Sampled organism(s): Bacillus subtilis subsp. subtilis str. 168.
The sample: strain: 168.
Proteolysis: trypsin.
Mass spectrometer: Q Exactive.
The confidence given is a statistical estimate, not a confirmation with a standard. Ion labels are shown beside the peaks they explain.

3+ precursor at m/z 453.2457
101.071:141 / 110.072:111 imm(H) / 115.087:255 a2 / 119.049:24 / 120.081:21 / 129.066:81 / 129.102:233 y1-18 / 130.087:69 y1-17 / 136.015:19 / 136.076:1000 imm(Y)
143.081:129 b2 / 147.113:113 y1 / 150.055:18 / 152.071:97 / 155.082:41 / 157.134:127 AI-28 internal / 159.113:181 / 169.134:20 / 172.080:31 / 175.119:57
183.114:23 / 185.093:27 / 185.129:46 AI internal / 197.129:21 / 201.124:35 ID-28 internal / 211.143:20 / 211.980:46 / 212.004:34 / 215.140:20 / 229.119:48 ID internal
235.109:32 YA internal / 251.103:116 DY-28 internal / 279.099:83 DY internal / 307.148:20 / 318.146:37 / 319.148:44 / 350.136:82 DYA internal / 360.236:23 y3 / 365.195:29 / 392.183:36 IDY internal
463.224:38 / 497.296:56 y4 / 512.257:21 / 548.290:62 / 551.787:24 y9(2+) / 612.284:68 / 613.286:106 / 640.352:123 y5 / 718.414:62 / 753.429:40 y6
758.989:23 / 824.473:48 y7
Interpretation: AAIDYAIE(+14.02)HGRK [90%]
PTMs: methylation on E8
Chemical formula: C60H96N18O18
Precursor mass error: +0.2 ppm
Cleavages seen: 8 of 11
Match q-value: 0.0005
Observed mass: 1356.715 Da